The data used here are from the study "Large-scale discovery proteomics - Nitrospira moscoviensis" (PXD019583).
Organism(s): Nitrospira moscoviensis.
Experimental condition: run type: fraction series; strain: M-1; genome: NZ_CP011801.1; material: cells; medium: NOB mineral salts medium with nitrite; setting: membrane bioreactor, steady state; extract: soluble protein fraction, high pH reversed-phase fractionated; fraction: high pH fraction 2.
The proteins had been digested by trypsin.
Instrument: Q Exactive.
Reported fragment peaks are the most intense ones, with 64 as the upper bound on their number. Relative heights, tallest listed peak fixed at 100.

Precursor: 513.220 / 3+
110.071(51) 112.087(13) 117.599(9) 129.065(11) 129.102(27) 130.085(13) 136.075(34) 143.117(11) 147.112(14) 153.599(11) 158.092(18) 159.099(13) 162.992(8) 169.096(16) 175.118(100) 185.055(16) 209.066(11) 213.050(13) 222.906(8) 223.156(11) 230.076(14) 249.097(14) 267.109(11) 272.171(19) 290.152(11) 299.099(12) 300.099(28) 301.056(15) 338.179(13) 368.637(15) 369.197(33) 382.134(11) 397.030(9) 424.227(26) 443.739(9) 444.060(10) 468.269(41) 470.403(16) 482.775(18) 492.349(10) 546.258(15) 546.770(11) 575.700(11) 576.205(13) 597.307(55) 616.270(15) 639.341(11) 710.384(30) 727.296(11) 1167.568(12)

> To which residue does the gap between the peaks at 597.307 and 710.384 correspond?
Difference 113.077, in line with leucine or isoleucine (L/I) (residue mass 113.084).

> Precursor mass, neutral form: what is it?
The expression (m/z − 1.00728) × 3 evaluates to 1536.638 Da.

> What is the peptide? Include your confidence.
[Gln->pyro-Glu]-QGMM[Oxidation]DEHIEVGHR
Probability: 0.90
Competing matches: [Gln->pyro-Glu]-QGM[Oxidation]MDEHIEVGHR (0.10)

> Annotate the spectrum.
110.071 = H immonium | 112.087 = R-NH3 immonium | 158.092 = y1-NH3 | 175.118 = y1 | 249.097 = int. EH-H2O | 267.109 = int. EH | 290.152 = y5-H2O++ | 300.099 = b3 | 369.197 = y3 | 382.134 = int. DEH | 424.227 = y7++ | 468.269 = y4 | 546.258 = y9++ | 597.307 = y5 | 710.384 = y6

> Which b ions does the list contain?
b3.

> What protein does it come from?
Chlorite dismutase (cld2, A0A0K2GDB5), residues 158 to 170.

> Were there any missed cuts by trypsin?
There are none.

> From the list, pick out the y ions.
y1, y3, y4, y5, y6, y7 and y9.